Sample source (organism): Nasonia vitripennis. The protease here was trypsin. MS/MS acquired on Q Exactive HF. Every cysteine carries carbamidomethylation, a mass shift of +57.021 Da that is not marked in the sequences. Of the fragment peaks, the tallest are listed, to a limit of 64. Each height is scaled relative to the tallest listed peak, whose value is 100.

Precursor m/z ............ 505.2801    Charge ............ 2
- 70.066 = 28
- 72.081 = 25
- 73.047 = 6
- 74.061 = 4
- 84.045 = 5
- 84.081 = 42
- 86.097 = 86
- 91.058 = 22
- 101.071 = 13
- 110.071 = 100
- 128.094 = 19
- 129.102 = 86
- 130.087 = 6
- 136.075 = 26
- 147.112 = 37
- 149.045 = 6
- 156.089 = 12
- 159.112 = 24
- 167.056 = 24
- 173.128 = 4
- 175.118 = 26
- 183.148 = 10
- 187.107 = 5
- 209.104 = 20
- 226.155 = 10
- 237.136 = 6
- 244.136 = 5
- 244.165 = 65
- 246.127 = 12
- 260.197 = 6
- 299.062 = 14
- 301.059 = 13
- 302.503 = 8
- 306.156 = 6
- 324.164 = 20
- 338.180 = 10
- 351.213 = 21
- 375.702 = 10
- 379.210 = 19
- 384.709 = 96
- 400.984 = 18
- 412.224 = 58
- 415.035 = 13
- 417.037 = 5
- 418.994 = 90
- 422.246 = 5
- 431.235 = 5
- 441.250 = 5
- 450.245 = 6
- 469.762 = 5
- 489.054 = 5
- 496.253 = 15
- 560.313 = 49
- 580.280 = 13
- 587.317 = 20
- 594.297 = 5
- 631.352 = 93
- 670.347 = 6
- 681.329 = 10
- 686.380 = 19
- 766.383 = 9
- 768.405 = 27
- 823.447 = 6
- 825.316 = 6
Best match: AGIHASLNAR
Certainty: 99%
Formula: C42H72N16O13; Precursor error: -0.8 ppm; Bonds covered: 6 of 9; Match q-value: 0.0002; Protein: DNA replication licensing factor MCM3 (100115910, A0A7M7G1V1); Location: 435-444; Protein's organism: Nasonia vitripennis; Order not shown by the fragments: S6-A9
Explained peaks: 175.118 = y(1) +R; 560.313 = y(5); 631.352 = y(6) +A; 768.405 = y(7) +H; 384.709 = y(7)++; 441.250 = y(8)++ +I; 469.762 = y(9)++ +G; 379.210 = b(4); 450.245 = b(5) +A; 375.702 = y(7)-H2O++; 101.071 = a(2); 351.213 = a(4); 86.097 = Imm-L/I; 110.071 = Imm-H